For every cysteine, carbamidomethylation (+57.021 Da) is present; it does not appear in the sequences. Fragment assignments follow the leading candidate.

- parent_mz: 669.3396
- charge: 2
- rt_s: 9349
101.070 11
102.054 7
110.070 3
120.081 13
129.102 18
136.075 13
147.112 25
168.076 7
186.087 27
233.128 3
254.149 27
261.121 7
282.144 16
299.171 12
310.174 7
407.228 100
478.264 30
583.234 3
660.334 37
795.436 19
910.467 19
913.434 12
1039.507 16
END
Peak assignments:
ion	m/z
y1 +K	147.112
y2 +Y	310.174
y3 +P	407.228
y4 +A	478.264
y7 +GFL	795.436
y8 +D	910.467
y9 +E	1039.507
b2 +QG	186.087
b3 +I	299.171
y1-H2O	129.102
b2-H2O	168.076
b3-NH3	282.144
b6-NH3	583.234
b9-H2O	913.434
a1	101.070
prec-H2O++	660.334
int PY-CO	233.128
int PY	261.121
imm. E	102.054
imm. F	120.081
imm. Y	136.075
Rank 1: QGIEDGFLAPYK
Confidence in the match: 0.99
Other candidates: n/a
Molecular formula: C62H92N14O19; Theoretical neutral mass: 1336.6663 Da; Mass error: -1.2 ppm; Share of listed intensity explained: 93%; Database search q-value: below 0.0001; Source protein: Type I restriction enzyme EcoAI R protein (hsdR, Q88DS9); Protein's organism: Pseudomonas putida; Order not fixed by the main ion series: Q1-G2, G6-L8

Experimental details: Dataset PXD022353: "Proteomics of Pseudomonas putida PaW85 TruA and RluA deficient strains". The sample was sourced from Pseudomonas putida KT2440. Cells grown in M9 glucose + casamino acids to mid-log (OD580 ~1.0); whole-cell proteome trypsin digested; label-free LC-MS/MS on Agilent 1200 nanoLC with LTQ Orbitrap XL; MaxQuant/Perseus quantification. The sample: strain: PaW85 (KT2440 isogenic); material: whole cells; genotype: rluA deletion; medium: M9 glucose + casamino acids; time: mid-log phase. Digestion was done with trypsin. Which instrument? LTQ Orbitrap XL.